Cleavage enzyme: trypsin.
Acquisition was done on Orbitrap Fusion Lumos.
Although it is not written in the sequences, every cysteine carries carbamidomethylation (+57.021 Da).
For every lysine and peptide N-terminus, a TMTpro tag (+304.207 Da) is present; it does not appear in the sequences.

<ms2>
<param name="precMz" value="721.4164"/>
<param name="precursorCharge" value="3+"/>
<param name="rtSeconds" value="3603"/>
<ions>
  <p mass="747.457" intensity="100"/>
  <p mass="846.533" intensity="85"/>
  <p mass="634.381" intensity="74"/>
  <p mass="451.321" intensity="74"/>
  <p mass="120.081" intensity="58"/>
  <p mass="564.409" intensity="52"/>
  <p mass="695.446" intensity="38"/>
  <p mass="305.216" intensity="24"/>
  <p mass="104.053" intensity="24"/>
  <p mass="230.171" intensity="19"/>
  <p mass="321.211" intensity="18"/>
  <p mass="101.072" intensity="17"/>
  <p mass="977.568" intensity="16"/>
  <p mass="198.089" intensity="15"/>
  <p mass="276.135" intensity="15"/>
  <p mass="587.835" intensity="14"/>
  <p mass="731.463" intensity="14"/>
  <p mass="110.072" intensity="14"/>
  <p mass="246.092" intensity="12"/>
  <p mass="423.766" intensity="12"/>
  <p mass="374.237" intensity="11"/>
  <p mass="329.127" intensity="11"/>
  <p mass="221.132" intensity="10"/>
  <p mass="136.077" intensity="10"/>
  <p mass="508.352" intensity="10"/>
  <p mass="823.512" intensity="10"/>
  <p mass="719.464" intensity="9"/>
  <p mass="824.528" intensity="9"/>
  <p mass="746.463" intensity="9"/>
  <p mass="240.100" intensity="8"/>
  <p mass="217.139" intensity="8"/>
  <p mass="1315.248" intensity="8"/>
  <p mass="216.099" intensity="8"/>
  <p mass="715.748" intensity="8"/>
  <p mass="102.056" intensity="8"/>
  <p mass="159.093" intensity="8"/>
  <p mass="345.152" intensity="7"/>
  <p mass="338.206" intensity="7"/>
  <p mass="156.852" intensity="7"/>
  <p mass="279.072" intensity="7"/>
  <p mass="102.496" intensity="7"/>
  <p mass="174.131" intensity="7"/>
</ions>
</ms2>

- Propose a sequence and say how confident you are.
  SLELVMNTFQMLK
Estimated probability: 99%

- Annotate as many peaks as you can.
  451.321 -> y1; 564.409 -> y2; 695.446 -> y3; 823.512 -> y4; 634.381 -> b3; 747.457 -> b4; 846.533 -> b5; 977.568 -> b6; 719.464 -> a4; 715.748 -> p-NH3³⁺; 198.089 -> int NT-H2O; 216.099 -> int NT; 246.092 -> int MN; 276.135 -> int FQ; 101.072 -> imm Q; 102.056 -> imm E; 104.053 -> imm M; 120.081 -> imm F; 305.216 -> whole tag